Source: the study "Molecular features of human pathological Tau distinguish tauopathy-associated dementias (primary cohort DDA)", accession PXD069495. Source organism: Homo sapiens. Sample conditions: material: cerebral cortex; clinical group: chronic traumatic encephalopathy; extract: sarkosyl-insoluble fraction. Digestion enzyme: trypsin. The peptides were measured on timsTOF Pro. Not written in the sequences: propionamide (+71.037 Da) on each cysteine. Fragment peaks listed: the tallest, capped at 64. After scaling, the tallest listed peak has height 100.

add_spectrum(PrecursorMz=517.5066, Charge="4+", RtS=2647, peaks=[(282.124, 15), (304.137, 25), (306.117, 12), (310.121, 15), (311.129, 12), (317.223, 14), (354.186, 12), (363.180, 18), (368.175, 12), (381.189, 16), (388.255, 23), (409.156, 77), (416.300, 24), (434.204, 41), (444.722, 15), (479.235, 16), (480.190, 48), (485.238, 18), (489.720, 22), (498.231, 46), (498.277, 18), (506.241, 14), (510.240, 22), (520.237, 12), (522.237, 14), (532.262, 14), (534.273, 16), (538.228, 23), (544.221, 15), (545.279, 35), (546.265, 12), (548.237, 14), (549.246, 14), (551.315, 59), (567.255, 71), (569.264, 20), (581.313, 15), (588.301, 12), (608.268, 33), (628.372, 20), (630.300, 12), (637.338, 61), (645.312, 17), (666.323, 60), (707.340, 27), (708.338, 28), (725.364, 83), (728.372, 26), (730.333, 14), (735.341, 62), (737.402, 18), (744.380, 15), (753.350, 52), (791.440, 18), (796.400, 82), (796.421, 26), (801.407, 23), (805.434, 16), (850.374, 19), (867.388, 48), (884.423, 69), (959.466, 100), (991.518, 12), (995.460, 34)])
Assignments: y8 at 959.47 | y6 at 725.36 | y7 at 796.40 | int. YAC at 409.16 | b5 at 567.26 | b7-H2O at 735.34 | b6 at 666.32 | y5 at 551.32 | b7 at 753.35 | int. ACYA at 480.19 | b8 at 867.39 | b9++ at 498.23 | b8++ at 434.20 | b9 at 995.46 | y6-NH3 at 708.34 | y4 at 388.26 | b9-NH3++ at 489.72 | b8-NH3 at 850.37 | y6++ at 363.18 | b3 at 381.19 | y3 at 317.22 | int. LYAC at 522.24 | b13+++ at 506.24 | b5-H2O at 549.25 | b7-H2O++ at 368.18 | b10-NH3++ at 546.27
Top candidate: KDHADVSNQLYACYAIGK - confident, 99%
Modified residues: only the fixed ones
Precursor mass error: +3.9 ppm
Share of listed intensity explained: 58%
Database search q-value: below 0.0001
Protein match: V-type proton ATPase subunit B, brain isoform (ATP6V1B2, P21281)
Protein's organism: Homo sapiens
Precursor neutral mass: 2065.997 Da